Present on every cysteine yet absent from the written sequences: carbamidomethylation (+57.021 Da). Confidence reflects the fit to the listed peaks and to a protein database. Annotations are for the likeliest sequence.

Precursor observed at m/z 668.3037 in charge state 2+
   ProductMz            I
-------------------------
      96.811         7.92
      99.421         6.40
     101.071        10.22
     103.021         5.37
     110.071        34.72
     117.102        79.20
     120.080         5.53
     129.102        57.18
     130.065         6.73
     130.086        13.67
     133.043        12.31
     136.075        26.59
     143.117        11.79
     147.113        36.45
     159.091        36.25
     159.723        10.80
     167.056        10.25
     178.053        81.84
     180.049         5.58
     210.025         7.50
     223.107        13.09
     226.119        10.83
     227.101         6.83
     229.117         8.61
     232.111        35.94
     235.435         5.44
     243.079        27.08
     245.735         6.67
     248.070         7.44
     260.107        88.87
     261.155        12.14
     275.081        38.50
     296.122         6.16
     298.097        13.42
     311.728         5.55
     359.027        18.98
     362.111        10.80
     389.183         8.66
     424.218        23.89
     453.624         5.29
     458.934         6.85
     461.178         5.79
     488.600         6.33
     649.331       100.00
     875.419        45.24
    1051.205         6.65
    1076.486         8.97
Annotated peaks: 147.113 y1 +K | 261.155 y3 +GG | 424.218 y4 +Y | 649.331 y6 +PQ | 875.419 y8 +PE | 1076.486 y10 +NS | 260.107 b2 +VC | 461.178 b4 +NS | 129.102 y1-H2O | 130.086 y1-NH3 | 232.111 a2 | 362.111 internal-CNS | 389.183 internal-PQY | 101.071 immonium Q | 133.043 immonium C(cam) | 136.075 immonium Y
Ranking:
- VCNSPEPQYGGK (99%)
Modifications: only the fixed ones
Precursor mass error: +0.3 ppm
Matched intensity: 50%
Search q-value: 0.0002
Protein: Thrombospondin-2 (THBS2, P35442)
Measured neutral mass: 1334.593 Da
Stretches of unproven order: V1-C2, N3-S4, P5-E6, P7-Q8

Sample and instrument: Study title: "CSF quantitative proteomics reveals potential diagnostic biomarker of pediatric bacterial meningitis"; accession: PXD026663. Organism: Homo sapiens. The protease here was trypsin. Acquisition was done on Q Exactive. Where isotope peaks gave a fragment's charge, it was converted to its singly charged m/z.